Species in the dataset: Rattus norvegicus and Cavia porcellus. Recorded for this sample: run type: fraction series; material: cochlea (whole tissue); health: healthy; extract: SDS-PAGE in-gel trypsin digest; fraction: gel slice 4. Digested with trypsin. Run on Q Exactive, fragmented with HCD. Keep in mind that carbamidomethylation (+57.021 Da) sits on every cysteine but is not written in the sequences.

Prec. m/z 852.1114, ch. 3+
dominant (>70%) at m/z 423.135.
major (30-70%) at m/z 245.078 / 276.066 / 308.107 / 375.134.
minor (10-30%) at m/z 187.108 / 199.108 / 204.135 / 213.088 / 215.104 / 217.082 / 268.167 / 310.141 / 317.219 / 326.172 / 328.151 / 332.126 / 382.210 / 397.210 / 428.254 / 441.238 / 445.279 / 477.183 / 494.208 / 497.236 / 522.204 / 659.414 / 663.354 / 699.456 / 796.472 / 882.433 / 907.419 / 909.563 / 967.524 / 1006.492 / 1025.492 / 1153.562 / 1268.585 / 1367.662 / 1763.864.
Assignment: FCDVVPGLNDTAENLLHTIQLGK (90%)
Modifications: only the fixed ones; Elemental formula: C112H180N30O36S; Monoisotopic mass: 2553.2897 Da; Error: +8.9 ppm; Bond coverage: 10 of 22; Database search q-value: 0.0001; Species: Cavia porcellus; Observed mass: 2553.312 Da; Stretches of unproven order: F1-C2, P6-L15, T18-I19, G22-K23
Peaks accounted for: 423.135 (b3); 308.107 (b2); 375.134 (int. CDV); 796.472 (y7); 494.208 (a4); 522.204 (b4); 497.236 (int. PGLND); 317.219 (y3); 382.210 (int. PGLN); 659.414 (y6); 967.524 (y18++); 428.254 (y4-NH3); 268.167 (int. PGL); 187.108 (y2-NH3); 204.135 (y2); 909.563 (y8); 445.279 (y4)